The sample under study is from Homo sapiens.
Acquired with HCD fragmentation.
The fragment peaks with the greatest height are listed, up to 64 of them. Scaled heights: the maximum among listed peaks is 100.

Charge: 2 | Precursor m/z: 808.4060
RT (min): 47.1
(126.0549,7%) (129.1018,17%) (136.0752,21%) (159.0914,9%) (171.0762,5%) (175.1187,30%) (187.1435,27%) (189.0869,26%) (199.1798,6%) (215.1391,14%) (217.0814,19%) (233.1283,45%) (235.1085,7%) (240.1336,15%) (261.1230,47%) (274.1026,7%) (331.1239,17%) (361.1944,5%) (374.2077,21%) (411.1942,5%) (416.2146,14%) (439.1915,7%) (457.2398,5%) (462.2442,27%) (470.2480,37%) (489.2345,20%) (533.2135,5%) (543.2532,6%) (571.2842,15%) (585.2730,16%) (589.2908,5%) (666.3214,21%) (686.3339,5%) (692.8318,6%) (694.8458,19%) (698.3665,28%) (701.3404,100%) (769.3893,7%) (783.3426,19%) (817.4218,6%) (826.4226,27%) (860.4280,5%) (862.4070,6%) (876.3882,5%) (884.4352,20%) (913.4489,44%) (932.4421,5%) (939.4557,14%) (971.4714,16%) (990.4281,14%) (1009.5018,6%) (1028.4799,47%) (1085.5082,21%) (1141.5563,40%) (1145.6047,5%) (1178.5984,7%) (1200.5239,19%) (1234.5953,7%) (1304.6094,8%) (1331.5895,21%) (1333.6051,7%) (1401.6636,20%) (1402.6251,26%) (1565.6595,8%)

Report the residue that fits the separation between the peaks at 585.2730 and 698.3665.
The residue matching the gap of 113.0935 is leucine or isoleucine (L/I), residue mass 113.0841.

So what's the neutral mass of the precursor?
In daltons, 1614.797, from (m/z − 1.00728) × 2.

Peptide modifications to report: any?
No.

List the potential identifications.
- TLPYLDSGALDGTHR (prob. 99%)

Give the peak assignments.
701.3404 -> y13^2 | 261.1230 -> int. PY | 1028.4799 -> y10 | 233.1283 -> int. PY-28 | 913.4489 -> y9 | 1141.5563 -> y11 | 470.2480 -> y4 | 175.1187 -> y1 | 698.3665 -> y6 | 826.4226 -> y8 | 187.1435 -> a2 | 374.2077 -> int. LPY | 136.0752 -> imm. Y | 489.2345 -> int. PYLD | 1401.6636 -> y13 | 331.1239 -> int. DSGA | 585.2730 -> y5 | 571.2842 -> y11^2 | 215.1391 -> b2 | 1304.6094 -> y12 | 769.3893 -> y7 | 274.1026 -> int. DGT | 692.8318 -> y13-17^2 | 457.2398 -> b4-18

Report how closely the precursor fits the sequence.
Theoretical m/z 808.4074; mass error -1.7 ppm.

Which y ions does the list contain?
y1, y4, y5, y6, y7, y8, y9, y10, y11, y12 and y13.

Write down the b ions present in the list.
b2.

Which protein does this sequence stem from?
CMP-N-acetylneuraminate-beta-galactosamide-alpha-2,3-sialyltransferase 2 (ST3GAL2, Q16842), residues 33 to 47.